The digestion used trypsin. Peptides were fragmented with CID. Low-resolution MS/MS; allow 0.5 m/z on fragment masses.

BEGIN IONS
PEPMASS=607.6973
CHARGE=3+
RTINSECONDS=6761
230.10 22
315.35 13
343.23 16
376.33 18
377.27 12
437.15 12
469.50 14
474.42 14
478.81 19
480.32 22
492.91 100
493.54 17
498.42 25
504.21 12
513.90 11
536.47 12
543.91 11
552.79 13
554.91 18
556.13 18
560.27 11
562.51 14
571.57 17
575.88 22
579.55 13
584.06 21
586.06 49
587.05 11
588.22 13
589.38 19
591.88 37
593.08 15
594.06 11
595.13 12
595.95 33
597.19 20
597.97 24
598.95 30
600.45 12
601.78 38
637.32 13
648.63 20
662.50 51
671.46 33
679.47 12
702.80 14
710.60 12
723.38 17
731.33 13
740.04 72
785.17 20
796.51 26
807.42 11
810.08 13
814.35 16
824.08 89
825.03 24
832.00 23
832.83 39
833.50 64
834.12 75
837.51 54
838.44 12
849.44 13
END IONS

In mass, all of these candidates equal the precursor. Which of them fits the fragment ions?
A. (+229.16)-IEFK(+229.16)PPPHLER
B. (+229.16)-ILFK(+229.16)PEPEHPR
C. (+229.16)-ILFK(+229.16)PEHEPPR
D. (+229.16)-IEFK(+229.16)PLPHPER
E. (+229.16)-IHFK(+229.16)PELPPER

Option E: (+229.16)-IHFK(+229.16)PELPPER.

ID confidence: 99%
Ions assigned: a1 (315.35) | b1 (343.23) | b2 or y4-H2O (480.32) | b4++ (492.91) | y4 (498.42) | y8++ (597.97) | parent-H2O+++ (601.78) | b7++ (662.50) | y9++ (671.46) | y10++ (740.04) | b10++ (824.08) | y7 (837.51) | y7 M+1 (838.44)